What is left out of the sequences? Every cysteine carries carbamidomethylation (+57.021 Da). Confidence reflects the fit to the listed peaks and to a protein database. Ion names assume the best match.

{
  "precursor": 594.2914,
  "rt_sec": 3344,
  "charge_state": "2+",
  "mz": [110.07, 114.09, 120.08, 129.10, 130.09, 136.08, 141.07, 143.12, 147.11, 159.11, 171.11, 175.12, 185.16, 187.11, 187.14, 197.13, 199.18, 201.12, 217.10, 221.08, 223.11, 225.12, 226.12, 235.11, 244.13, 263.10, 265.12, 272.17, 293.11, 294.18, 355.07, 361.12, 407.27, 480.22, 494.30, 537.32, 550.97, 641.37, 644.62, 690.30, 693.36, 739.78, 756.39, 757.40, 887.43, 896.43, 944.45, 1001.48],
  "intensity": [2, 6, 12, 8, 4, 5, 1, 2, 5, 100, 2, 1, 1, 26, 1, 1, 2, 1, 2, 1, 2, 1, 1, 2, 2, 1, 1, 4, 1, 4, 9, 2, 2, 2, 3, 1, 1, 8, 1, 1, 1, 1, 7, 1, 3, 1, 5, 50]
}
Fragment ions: [(147.11, "y_1 +K"), (294.18, "y_2 +F"), (407.27, "y_3 +L"), (494.30, "y_4 +S"), (641.37, "y_5 +F"), (756.39, "y_6 +D"), (887.43, "y_7 +M"), (944.45, "y_8 +G"), (1001.48, "y_9 +G"), (187.11, "b_2 +SV"), (244.13, "b_3 +G"), (129.10, "y_1-H2O"), (130.09, "y_1-NH3"), (226.12, "b_3-H2O"), (159.11, "a_2"), (201.12, "int(SL)"), (217.10, "int(FS-H2O)"), (235.11, "int(FS)"), (263.10, "int(DF)"), (361.12, "int(GGMD)"), (120.08, "immonium F")]
Sequence: SVGGMDFSLFK - confident
Mods: none | Chemical formula: C54H82N12O16S | Mass error: -0.8 ppm | Explained intensity: 82% | Source protein: UDP-glucose:glycoprotein glucosyltransferase 1 (UGGT1, Q9NYU2) | Protein positions: 852-862 | Order taken from the database: S1-V2

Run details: Sampled organism(s): Homo sapiens. Spectra were acquired by HCD fragmentation.